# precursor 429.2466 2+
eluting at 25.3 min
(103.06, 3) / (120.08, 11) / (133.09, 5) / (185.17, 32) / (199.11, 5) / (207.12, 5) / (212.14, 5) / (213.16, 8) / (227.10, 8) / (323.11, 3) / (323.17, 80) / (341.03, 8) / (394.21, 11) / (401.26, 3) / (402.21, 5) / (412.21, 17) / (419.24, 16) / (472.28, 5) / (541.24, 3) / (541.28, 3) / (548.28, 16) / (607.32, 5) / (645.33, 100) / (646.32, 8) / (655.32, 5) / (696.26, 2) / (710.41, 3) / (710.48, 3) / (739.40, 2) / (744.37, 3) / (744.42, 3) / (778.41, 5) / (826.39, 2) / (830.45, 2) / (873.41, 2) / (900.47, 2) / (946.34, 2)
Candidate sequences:
1. IVPEFPR - 0.80
Measured neutral mass: 856.479 Da
Marked peaks:
(103.06, 3) <unknown> / (120.08, 11) <imm F> / (133.09, 5) <unknown> / (185.17, 32) <a2> / (199.11, 5) <PE-CO internal> / (207.12, 5) <unknown> / (212.14, 5) <unknown> / (213.16, 8) <b2> / (227.10, 8) <PE internal> / (323.11, 3) <unknown> / (323.17, 80) <y5^2> / (341.03, 8) <unknown> / (394.21, 11) <unknown> / (401.26, 3) <unknown> / (402.21, 5) <y3-NH3> / (412.21, 17) <unknown> / (419.24, 16) <y3> / (472.28, 5) <unknown> / (541.24, 3) <unknown> / (541.28, 3) <unknown> / (548.28, 16) <y4> / (607.32, 5) <unknown> / (645.33, 100) <y5> / (646.32, 8) <unknown> / (655.32, 5) <unknown> / (696.26, 2) <unknown> / (710.41, 3) <unknown> / (710.48, 3) <unknown> / (739.40, 2) <unknown> / (744.37, 3) <unknown> / (744.42, 3) <unknown> / (778.41, 5) <unknown> / (826.39, 2) <unknown> / (830.45, 2) <unknown> / (873.41, 2) <unknown> / (900.47, 2) <unknown> / (946.34, 2) <unknown>

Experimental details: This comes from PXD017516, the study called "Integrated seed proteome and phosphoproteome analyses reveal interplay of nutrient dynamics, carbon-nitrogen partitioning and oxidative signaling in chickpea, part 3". In terms of species, the sample is from Cicer arietinum. Enzyme used for proteolysis: trypsin. Data acquired on TripleTOF 6600.